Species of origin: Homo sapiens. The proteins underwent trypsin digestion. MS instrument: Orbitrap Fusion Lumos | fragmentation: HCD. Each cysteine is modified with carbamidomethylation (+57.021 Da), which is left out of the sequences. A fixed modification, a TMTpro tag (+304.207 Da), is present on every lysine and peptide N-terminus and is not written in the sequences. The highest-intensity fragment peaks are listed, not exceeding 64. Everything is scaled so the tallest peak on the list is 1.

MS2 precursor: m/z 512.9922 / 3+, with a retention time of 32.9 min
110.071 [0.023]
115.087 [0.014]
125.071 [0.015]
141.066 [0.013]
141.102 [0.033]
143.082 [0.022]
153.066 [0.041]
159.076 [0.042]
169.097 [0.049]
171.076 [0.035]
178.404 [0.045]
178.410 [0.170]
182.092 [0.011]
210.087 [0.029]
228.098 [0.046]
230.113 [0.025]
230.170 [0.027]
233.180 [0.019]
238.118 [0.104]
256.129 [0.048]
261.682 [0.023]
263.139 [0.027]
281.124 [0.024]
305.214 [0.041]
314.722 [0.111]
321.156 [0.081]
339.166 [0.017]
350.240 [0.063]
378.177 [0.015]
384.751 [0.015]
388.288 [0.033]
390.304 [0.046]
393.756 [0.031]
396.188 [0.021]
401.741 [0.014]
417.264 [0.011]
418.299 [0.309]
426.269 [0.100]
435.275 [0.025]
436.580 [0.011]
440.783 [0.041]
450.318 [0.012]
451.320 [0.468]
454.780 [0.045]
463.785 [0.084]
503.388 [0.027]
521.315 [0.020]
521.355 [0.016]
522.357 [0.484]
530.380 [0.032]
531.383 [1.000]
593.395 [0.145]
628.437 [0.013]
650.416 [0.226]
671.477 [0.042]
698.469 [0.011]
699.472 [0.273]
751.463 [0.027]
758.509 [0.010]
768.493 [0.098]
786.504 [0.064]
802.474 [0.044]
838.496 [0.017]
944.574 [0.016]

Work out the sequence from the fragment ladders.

Charge 3+ and m/z 512.9922 put the neutral mass of the precursor at 1535.955 Da.

From a start of water plus a proton (19.018), the y ions read from the C-terminal end:
y1 451.320: +432.302 = K(+304.21)
y2 522.357: +71.037 = A
y3 593.395: +71.038 = A
y4 650.416: +57.021 = G
y5 751.463: +101.047 = T
y6 838.496: +87.033 = S
From the final y ion to the whole peptide (MH+): 698.47 = an open gap

b ladder, starting at 1.007 for a proton, read from the N-terminus:
b1 418.299: +417.292 = L/I with the terminal +304.21
b2 531.383: +113.084 = L/I
b3 628.437: +97.054 = P
b4 699.472: +71.035 = A
b5 786.504: +87.032 = S
b7 944.574: +158.070 = possibly A + S, or G + T (order not shown)
Last b ion to whole peptide (MH+, less water): 574.38 = an open gap

Match: IIPASTGAAK, calculated mass 1535.953 Da. The steps do not tell L from I, so the letters chosen there are not shown by the ladders.

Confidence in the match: 99%
Ion assignments:
mz,ion
115.087,internal-AA-CO
141.066,internal-AS-H2O
141.102,internal-PA-CO
143.082,internal-AA
159.076,internal-AS
169.097,internal-PA
230.113,internal-TGA
238.118,internal-PAS-H2O
256.129,internal-PAS
261.682,y2^2+
305.214,cleaved tag
390.304,a1
418.299,b1
451.320,y1
503.388,a2
522.357,y2
531.383,b2
593.395,y3
628.437,b3
650.416,y4
671.477,a4
699.472,b4
751.463,y5
758.509,a5
768.493,b5-H2O
786.504,b5
838.496,y6
944.574,b7